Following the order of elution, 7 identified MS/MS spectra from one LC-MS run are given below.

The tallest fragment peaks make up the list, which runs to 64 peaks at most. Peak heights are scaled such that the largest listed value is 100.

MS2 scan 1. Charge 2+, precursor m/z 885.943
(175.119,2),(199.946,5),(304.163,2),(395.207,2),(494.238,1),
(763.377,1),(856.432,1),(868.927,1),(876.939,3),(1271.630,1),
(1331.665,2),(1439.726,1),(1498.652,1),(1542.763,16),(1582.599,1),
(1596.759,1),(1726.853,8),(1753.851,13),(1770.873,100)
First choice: VEGHANTTTGTLREER (90%)
Ion assignments:
(175.119,2) "y_1",(199.946,5) "n/a",(304.163,2) "y_2",(395.207,2) "n/a",(494.238,1) "b_5",
(763.377,1) "y_14-17^2",(856.432,1) "n/a",(868.927,1) "n/a",(876.939,3) "parent-18^2",(1271.630,1) "n/a",
(1331.665,2) "y_12-17",(1439.726,1) "n/a",(1498.652,1) "n/a",(1542.763,16) "y_14",(1582.599,1) "n/a",
(1596.759,1) "b_15",(1726.853,8) "n/a",(1753.851,13) "n/a",(1770.873,100) "parent"

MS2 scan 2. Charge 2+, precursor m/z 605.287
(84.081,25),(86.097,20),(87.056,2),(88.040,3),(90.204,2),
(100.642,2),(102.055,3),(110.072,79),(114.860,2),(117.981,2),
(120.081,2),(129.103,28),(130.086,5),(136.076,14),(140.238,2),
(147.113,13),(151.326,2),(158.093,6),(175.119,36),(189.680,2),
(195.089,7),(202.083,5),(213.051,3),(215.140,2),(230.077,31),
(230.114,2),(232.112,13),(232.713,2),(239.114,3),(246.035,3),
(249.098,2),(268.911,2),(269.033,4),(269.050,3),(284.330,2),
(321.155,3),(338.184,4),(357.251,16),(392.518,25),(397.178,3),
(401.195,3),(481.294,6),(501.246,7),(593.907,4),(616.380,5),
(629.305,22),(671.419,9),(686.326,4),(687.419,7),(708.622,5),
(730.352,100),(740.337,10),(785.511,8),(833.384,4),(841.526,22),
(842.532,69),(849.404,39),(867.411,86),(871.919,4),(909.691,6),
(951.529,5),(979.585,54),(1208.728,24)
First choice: DNLHTQYYR (99%)
Ion assignments:
(84.081,25) "n/a",(86.097,20) "immonium L/I",(87.056,2) "immonium N",(88.040,3) "a_1",(90.204,2) "n/a",
(100.642,2) "n/a",(102.055,3) "n/a",(110.072,79) "immonium H",(114.860,2) "n/a",(117.981,2) "n/a",
(120.081,2) "n/a",(129.103,28) "n/a",(130.086,5) "n/a",(136.076,14) "immonium Y",(140.238,2) "n/a",
(147.113,13) "n/a",(151.326,2) "n/a",(158.093,6) "y_1-17",(175.119,36) "y_1",(189.680,2) "n/a",
(195.089,7) "n/a",(202.083,5) "a_2",(213.051,3) "b_2-17",(215.140,2) "n/a",(230.077,31) "b_2",
(230.114,2) "internal TQ",(232.112,13) "n/a",(232.713,2) "n/a",(239.114,3) "internal HT",(246.035,3) "n/a",
(249.098,2) "n/a",(268.911,2) "n/a",(269.033,4) "n/a",(269.050,3) "n/a",(284.330,2) "n/a",
(321.155,3) "y_2-17",(338.184,4) "y_2",(357.251,16) "n/a",(392.518,25) "n/a",(397.178,3) "n/a",
(401.195,3) "n/a",(481.294,6) "n/a",(501.246,7) "y_3",(593.907,4) "n/a",(616.380,5) "n/a",
(629.305,22) "y_4",(671.419,9) "n/a",(686.326,4) "n/a",(687.419,7) "n/a",(708.622,5) "n/a",
(730.352,100) "y_5",(740.337,10) "n/a",(785.511,8) "n/a",(833.384,4) "n/a",(841.526,22) "n/a",
(842.532,69) "n/a",(849.404,39) "y_6-18",(867.411,86) "y_6",(871.919,4) "n/a",(909.691,6) "n/a",
(951.529,5) "n/a",(979.585,54) "n/a",(1208.728,24) "n/a"

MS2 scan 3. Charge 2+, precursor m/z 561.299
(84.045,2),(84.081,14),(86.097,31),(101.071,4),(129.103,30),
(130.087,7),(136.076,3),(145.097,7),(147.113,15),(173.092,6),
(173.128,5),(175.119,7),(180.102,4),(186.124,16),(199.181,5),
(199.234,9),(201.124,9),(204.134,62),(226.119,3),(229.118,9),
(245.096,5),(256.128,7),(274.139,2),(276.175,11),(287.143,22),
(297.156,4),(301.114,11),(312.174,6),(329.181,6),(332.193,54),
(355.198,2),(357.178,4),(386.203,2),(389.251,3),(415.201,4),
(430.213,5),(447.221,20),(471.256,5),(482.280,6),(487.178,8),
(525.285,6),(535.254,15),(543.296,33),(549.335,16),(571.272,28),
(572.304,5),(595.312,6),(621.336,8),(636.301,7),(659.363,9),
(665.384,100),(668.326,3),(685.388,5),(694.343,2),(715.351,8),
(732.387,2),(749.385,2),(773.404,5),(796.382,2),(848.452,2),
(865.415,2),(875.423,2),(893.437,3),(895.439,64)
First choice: TATVLTPSM(ox)GK (99%)
Ion assignments:
(84.045,2) "n/a",(84.081,14) "immonium K-17",(86.097,31) "immonium L/I",(101.071,4) "n/a",(129.103,30) "y_1-18",
(130.087,7) "y_1-17",(136.076,3) "n/a",(145.097,7) "a_2",(147.113,15) "y_1",(173.092,6) "b_2",
(173.128,5) "n/a",(175.119,7) "n/a",(180.102,4) "n/a",(186.124,16) "y_2-18",(199.181,5) "n/a",
(199.234,9) "n/a",(201.124,9) "n/a",(204.134,62) "y_2",(226.119,3) "n/a",(229.118,9) "n/a",
(245.096,5) "n/a",(256.128,7) "b_3-18",(274.139,2) "b_3",(276.175,11) "n/a",(287.143,22) "n/a",
(297.156,4) "n/a",(301.114,11) "n/a",(312.174,6) "n/a",(329.181,6) "n/a",(332.193,54) "n/a",
(355.198,2) "b_4-18",(357.178,4) "n/a",(386.203,2) "n/a",(389.251,3) "n/a",(415.201,4) "n/a",
(430.213,5) "n/a",(447.221,20) "n/a",(471.256,5) "y_5-64",(482.280,6) "n/a",(487.178,8) "n/a",
(525.285,6) "n/a",(535.254,15) "y_5",(543.296,33) "n/a",(549.335,16) "n/a",(571.272,28) "n/a",
(572.304,5) "y_6-64",(595.312,6) "n/a",(621.336,8) "n/a",(636.301,7) "y_6",(659.363,9) "n/a",
(665.384,100) "n/a",(668.326,3) "n/a",(685.388,5) "y_7-64",(694.343,2) "n/a",(715.351,8) "n/a",
(732.387,2) "n/a",(749.385,2) "y_7",(773.404,5) "n/a",(796.382,2) "n/a",(848.452,2) "y_8",
(865.415,2) "n/a",(875.423,2) "n/a",(893.437,3) "n/a",(895.439,64) "n/a"

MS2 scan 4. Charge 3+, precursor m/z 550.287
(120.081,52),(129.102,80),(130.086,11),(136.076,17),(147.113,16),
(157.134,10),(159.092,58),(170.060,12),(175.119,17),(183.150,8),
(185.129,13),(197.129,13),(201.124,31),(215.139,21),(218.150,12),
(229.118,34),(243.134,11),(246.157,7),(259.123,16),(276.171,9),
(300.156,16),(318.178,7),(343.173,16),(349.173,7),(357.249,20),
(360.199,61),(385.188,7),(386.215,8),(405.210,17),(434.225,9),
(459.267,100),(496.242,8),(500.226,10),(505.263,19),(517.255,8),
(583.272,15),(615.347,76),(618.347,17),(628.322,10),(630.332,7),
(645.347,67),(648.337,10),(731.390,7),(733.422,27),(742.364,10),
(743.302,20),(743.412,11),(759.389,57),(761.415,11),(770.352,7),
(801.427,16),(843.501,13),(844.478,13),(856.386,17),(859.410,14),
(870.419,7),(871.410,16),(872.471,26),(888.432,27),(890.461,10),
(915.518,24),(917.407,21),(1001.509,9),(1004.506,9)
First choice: FKKDEIENWVNAR (99%)
Ion assignments:
(120.081,52) "immonium F",(129.102,80) "n/a",(130.086,11) "n/a",(136.076,17) "n/a",(147.113,16) "n/a",
(157.134,10) "n/a",(159.092,58) "immonium W",(170.060,12) "n/a",(175.119,17) "y_1",(183.150,8) "n/a",
(185.129,13) "n/a",(197.129,13) "n/a",(201.124,31) "n/a",(215.139,21) "n/a",(218.150,12) "n/a",
(229.118,34) "n/a",(243.134,11) "n/a",(246.157,7) "y_2",(259.123,16) "n/a",(276.171,9) "b_2",
(300.156,16) "n/a",(318.178,7) "n/a",(343.173,16) "y_3-17",(349.173,7) "n/a",(357.249,20) "n/a",
(360.199,61) "y_3",(385.188,7) "n/a",(386.215,8) "n/a",(405.210,17) "n/a",(434.225,9) "n/a",
(459.267,100) "y_4",(496.242,8) "n/a",(500.226,10) "n/a",(505.263,19) "n/a",(517.255,8) "n/a",
(583.272,15) "n/a",(615.347,76) "n/a",(618.347,17) "n/a",(628.322,10) "y_5-17",(630.332,7) "n/a",
(645.347,67) "y_5",(648.337,10) "b_5",(731.390,7) "n/a",(733.422,27) "a_6",(742.364,10) "y_6-17",
(743.302,20) "n/a",(743.412,11) "b_6-18",(759.389,57) "y_6",(761.415,11) "b_6",(770.352,7) "n/a",
(801.427,16) "n/a",(843.501,13) "n/a",(844.478,13) "n/a",(856.386,17) "n/a",(859.410,14) "n/a",
(870.419,7) "y_7-18",(871.410,16) "y_7-17",(872.471,26) "n/a",(888.432,27) "y_7",(890.461,10) "b_7",
(915.518,24) "n/a",(917.407,21) "n/a",(1001.509,9) "y_8",(1004.506,9) "b_8"
Probable second peptide in the scan: EILC(cam)SFSDK (2+), giving y_1 = 147.113, b_2 = 243.134, y_3 = 349.173, y_4 = 496.242, y_5 = 583.272, y_6 = 743.302, y_7 = 856.386

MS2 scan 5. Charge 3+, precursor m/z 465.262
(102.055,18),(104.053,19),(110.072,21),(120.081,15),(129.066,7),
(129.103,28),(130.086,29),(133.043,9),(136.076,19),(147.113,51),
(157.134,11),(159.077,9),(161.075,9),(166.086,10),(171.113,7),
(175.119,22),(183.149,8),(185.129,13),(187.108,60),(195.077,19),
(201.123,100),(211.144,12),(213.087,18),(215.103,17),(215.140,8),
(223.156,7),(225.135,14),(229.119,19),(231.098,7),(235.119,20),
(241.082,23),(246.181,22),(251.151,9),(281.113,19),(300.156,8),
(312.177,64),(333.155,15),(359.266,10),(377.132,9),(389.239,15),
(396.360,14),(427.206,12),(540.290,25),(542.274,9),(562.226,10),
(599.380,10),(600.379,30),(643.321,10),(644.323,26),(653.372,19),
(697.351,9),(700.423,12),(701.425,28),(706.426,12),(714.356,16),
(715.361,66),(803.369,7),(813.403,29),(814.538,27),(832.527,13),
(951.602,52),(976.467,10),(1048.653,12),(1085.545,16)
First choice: EESPHLQTLLVK (99%)
Ion assignments:
(102.055,18) "a_1",(104.053,19) "n/a",(110.072,21) "immonium H",(120.081,15) "n/a",(129.066,7) "n/a",
(129.103,28) "y_1-18",(130.086,29) "y_1-17",(133.043,9) "n/a",(136.076,19) "n/a",(147.113,51) "y_1",
(157.134,11) "n/a",(159.077,9) "n/a",(161.075,9) "n/a",(166.086,10) "n/a",(171.113,7) "n/a",
(175.119,22) "n/a",(183.149,8) "n/a",(185.129,13) "n/a",(187.108,60) "n/a",(195.077,19) "n/a",
(201.123,100) "n/a",(211.144,12) "n/a",(213.087,18) "n/a",(215.103,17) "n/a",(215.140,8) "n/a",
(223.156,7) "n/a",(225.135,14) "n/a",(229.119,19) "n/a",(231.098,7) "a_2",(235.119,20) "n/a",
(241.082,23) "b_2-18",(246.181,22) "y_2",(251.151,9) "n/a",(281.113,19) "n/a",(300.156,8) "n/a",
(312.177,64) "n/a",(333.155,15) "n/a",(359.266,10) "y_3",(377.132,9) "n/a",(389.239,15) "n/a",
(396.360,14) "n/a",(427.206,12) "n/a",(540.290,25) "n/a",(542.274,9) "n/a",(562.226,10) "b_5-18",
(599.380,10) "n/a",(600.379,30) "n/a",(643.321,10) "n/a",(644.323,26) "n/a",(653.372,19) "n/a",
(697.351,9) "n/a",(700.423,12) "n/a",(701.425,28) "n/a",(706.426,12) "n/a",(714.356,16) "n/a",
(715.361,66) "n/a",(803.369,7) "b_7-18",(813.403,29) "n/a",(814.538,27) "y_7",(832.527,13) "n/a",
(951.602,52) "y_8",(976.467,10) "n/a",(1048.653,12) "y_9",(1085.545,16) "n/a"
Probable second peptide in the scan: TGMEYC(cam)LLDHR (3+), giving b_2 = 159.077, y_1 = 175.119, y_2 = 312.177, y_3 = 427.206, y_4 = 540.290, y_5 = 653.372, y_6 = 813.403, y_7 = 976.467

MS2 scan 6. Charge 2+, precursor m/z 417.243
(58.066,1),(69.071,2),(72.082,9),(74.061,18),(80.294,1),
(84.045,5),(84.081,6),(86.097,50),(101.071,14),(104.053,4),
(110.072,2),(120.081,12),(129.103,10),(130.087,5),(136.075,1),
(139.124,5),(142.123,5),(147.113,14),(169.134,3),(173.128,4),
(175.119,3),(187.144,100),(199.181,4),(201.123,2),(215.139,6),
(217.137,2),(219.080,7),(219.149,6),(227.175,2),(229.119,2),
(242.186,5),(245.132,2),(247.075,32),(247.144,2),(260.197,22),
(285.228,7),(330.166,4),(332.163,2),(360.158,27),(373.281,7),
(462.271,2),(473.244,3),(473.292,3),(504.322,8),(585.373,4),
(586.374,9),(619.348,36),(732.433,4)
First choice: TIDMILK (99%)
Ion assignments:
(58.066,1) "n/a",(69.071,2) "n/a",(72.082,9) "n/a",(74.061,18) "a_1",(80.294,1) "n/a",
(84.045,5) "n/a",(84.081,6) "immonium K-17",(86.097,50) "immonium L/I",(101.071,14) "n/a",(104.053,4) "immonium M",
(110.072,2) "n/a",(120.081,12) "n/a",(129.103,10) "y_1-18",(130.087,5) "y_1-17",(136.075,1) "n/a",
(139.124,5) "n/a",(142.123,5) "n/a",(147.113,14) "y_1",(169.134,3) "n/a",(173.128,4) "n/a",
(175.119,3) "n/a",(187.144,100) "a_2",(199.181,4) "internal IL-28",(201.123,2) "internal ID-28",(215.139,6) "b_2",
(217.137,2) "internal MI-28",(219.080,7) "internal DM-28",(219.149,6) "n/a",(227.175,2) "internal IL",(229.119,2) "internal ID",
(242.186,5) "y_2-18",(245.132,2) "internal MI",(247.075,32) "internal DM",(247.144,2) "n/a",(260.197,22) "y_2",
(285.228,7) "n/a",(330.166,4) "b_3",(332.163,2) "n/a",(360.158,27) "internal IDM",(373.281,7) "y_3",
(462.271,2) "n/a",(473.244,3) "internal IDMI",(473.292,3) "n/a",(504.322,8) "y_4",(585.373,4) "n/a",
(586.374,9) "n/a",(619.348,36) "y_5",(732.433,4) "y_6"

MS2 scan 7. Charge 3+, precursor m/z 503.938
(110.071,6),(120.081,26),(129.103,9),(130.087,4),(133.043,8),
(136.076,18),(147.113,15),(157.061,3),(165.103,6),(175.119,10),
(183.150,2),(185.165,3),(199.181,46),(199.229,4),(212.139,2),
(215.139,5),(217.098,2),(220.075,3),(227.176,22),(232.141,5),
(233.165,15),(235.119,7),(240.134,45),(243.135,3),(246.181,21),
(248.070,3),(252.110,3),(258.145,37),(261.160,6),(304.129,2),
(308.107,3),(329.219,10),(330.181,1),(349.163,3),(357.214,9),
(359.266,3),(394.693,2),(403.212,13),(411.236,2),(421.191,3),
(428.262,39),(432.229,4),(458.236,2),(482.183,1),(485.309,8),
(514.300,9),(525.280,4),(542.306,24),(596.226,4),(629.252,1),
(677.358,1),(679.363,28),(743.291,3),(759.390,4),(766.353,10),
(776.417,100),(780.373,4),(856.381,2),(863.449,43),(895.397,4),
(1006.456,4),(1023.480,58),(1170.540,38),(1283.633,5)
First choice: ILLFC(cam)SPHNPVGR (99%)
Ion assignments:
(110.071,6) "immonium H",(120.081,26) "immonium F",(129.103,9) "n/a",(130.087,4) "n/a",(133.043,8) "immonium C(cam)",
(136.076,18) "n/a",(147.113,15) "n/a",(157.061,3) "n/a",(165.103,6) "n/a",(175.119,10) "y_1",
(183.150,2) "n/a",(185.165,3) "n/a",(199.181,46) "a_2",(199.229,4) "n/a",(212.139,2) "n/a",
(215.139,5) "n/a",(217.098,2) "n/a",(220.075,3) "internal C(cam)S-28",(227.176,22) "b_2",(232.141,5) "y_2",
(233.165,15) "internal LF-28",(235.119,7) "internal PH",(240.134,45) "n/a",(243.135,3) "n/a",(246.181,21) "n/a",
(248.070,3) "internal C(cam)S",(252.110,3) "internal HN",(258.145,37) "n/a",(261.160,6) "internal LF",(304.129,2) "n/a",
(308.107,3) "internal FC(cam)",(329.219,10) "n/a",(330.181,1) "n/a",(349.163,3) "internal PHN",(357.214,9) "n/a",
(359.266,3) "n/a",(394.693,2) "n/a",(403.212,13) "n/a",(411.236,2) "y_4-17",(421.191,3) "internal LFC(cam)",
(428.262,39) "y_4",(432.229,4) "y_8^2",(458.236,2) "n/a",(482.183,1) "internal C(cam)SPH",(485.309,8) "n/a",
(514.300,9) "n/a",(525.280,4) "y_5-17",(542.306,24) "y_5",(596.226,4) "n/a",(629.252,1) "n/a",
(677.358,1) "n/a",(679.363,28) "y_6",(743.291,3) "n/a",(759.390,4) "y_7-17",(766.353,10) "n/a",
(776.417,100) "y_7",(780.373,4) "n/a",(856.381,2) "n/a",(863.449,43) "y_8",(895.397,4) "n/a",
(1006.456,4) "y_9-17",(1023.480,58) "y_9",(1170.540,38) "y_10",(1283.633,5) "y_11"

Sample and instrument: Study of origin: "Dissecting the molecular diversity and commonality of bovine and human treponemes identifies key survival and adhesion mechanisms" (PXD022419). The enzyme used for digestion was trypsin. Measured on Q Exactive.